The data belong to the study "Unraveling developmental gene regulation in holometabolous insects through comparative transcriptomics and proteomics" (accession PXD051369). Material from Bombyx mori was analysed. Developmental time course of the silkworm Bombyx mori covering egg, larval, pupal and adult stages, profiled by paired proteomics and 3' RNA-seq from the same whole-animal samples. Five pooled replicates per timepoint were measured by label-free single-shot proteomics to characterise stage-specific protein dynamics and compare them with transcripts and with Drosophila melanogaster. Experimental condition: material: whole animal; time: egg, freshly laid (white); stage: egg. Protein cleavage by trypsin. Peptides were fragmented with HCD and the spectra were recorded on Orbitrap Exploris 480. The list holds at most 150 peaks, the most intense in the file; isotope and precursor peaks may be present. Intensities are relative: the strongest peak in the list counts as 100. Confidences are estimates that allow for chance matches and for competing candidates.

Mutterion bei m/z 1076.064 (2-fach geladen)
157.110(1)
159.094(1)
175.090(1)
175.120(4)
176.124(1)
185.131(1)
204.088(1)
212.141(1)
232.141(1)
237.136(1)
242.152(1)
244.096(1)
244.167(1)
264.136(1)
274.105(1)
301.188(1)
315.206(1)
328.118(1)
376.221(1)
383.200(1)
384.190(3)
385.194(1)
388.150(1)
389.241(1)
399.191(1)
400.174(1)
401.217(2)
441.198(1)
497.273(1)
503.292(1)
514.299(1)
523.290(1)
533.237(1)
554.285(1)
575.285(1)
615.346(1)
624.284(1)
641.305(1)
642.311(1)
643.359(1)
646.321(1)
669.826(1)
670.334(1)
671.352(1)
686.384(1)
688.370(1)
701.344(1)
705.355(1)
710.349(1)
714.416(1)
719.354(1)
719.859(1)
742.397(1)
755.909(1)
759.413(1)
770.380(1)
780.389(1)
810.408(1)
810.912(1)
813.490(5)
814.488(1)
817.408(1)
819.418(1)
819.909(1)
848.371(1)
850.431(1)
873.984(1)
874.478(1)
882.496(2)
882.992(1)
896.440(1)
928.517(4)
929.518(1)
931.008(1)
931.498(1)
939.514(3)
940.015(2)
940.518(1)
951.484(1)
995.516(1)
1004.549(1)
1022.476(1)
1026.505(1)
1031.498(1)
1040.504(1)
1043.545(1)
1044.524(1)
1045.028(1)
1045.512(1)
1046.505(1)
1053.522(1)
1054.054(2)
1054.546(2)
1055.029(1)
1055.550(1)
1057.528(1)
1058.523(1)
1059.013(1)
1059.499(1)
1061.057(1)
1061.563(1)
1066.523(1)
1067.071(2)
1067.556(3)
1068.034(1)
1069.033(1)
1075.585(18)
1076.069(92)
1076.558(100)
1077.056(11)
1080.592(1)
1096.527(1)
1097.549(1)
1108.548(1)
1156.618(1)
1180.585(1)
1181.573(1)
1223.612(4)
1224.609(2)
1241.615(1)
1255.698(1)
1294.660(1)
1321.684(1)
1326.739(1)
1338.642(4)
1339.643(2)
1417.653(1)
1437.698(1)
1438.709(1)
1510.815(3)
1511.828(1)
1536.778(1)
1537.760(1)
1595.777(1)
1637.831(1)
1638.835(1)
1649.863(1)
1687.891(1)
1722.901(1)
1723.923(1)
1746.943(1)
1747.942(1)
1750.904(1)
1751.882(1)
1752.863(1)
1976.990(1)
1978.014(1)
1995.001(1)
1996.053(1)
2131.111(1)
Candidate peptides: {"SGENPRPGTVIDDVVTLPER": 0.99}
PTMs: none; Theoretical neutral mass: 2150.0968 Da; Explained intensity: 49%; Measured neutral mass: 2150.113 Da; Residues whose order the peaks leave open: S1-E3, P5-R6, P7-T9, P18-E19
Fragment assignments:
  175.120 y1
  401.217 y3
  514.299 y4
  615.346 y5
  714.416 y6
  813.490 y7
  928.517 y8
  1043.545 y9
  1156.618 y10
  1255.698 y11
  1510.815 y14
  755.909 y14^2
  882.496 y16^2
  939.514 y17^2
  274.105 b3
  388.150 b4
  641.305 b6
  896.440 b9
  1223.612 b12
  1338.642 b13
  669.826 b13^2
  1437.698 b14
  719.354 b14^2
  1536.778 b15
  1637.831 b16
  819.418 b16^2
  1750.904 b17
  1976.990 b19
  157.110 y1-18
  383.200 y3-18
  384.190 y3-17
  497.273 y4-17
  1026.505 y9-17
  1746.943 y16-17
  873.984 y16-17^2
  931.008 y17-17^2
  995.516 y18-17^2
  624.284 b6-17
  710.349 b14-18^2
  810.408 b16-18^2
  1067.071 parent-18^2
  1067.556 parent-17^2
  1076.069 parent^2
  244.096 internal-EN
  176.124 y1 isotope
  385.194 y3-17 isotope
  642.311 b6 isotope
  670.334 b13^2 isotope
  719.859 b14^2 isotope
  810.912 b16-18^2 isotope
  814.488 y7 isotope
  874.478 y16-17^2 isotope
  882.992 y16^2 isotope
  929.518 y8 isotope
  940.015 y17^2 isotope
  940.518 y17^2 2nd isotope
  1224.609 b12 isotope
  1339.643 b13 isotope
  1438.709 b14 isotope
  1511.828 y14 isotope
  1638.835 b16 isotope
  1747.942 y16-17 isotope